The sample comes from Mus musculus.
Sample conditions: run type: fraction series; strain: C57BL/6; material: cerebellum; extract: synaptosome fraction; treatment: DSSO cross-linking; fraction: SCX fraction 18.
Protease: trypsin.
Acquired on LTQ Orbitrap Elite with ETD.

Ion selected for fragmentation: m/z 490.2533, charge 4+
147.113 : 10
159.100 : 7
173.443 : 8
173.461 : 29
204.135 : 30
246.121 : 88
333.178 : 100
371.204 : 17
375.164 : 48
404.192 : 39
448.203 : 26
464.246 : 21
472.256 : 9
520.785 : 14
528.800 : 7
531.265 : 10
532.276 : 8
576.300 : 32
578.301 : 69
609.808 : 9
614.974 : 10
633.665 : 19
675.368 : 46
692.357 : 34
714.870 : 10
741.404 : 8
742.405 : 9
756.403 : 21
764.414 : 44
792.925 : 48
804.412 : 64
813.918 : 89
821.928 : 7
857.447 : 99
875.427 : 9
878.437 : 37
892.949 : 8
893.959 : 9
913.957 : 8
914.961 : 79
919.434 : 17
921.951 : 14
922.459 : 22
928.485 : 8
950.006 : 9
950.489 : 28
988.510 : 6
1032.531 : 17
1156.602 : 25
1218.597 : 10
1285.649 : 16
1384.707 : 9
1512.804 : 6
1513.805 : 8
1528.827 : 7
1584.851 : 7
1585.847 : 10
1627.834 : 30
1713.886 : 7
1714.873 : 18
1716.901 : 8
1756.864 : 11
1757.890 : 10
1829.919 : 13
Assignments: y1 147.113, c2 204.135, z2 246.121, c3 333.178, z6(2+) 371.204, z3 375.164, c4 448.203, z7(2+) 464.246, z8(2+) 520.785, z4 531.265, z4+H 532.276, c5 576.300, z9(2+) 578.301, c10(2+) 609.808, z15(3+) 614.974, c6 675.368, z11(2+) 692.357, c12(2+) 714.870, z6 741.404, z12(2+) 756.403, c13(2+) 792.925, c7 804.412, z13(2+) 813.918, c14(2+) 857.447, z14(2+) 878.437, c15(2+) 914.961, c8 919.434, z15(2+) 921.951, z15(2+) iso1 922.459, z7+H 928.485, c9 1032.531, z9+H 1156.602, c10 1218.597, z10+H 1285.649, z11+H 1384.707, z12+H 1512.804, z12+H iso1 1513.805, c13 1584.851, c13 iso1 1585.847, z13+H 1627.834, c14 1713.886
Suggested sequence: VSEDKVEDIWIPREDK (confidence 99%)
Molecular formula: C86H136N22O30
Mass error: +2.5 ppm
Matched intensity: 79%
Backbone bonds with an ion: 14 of 15
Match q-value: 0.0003
Species: Mus musculus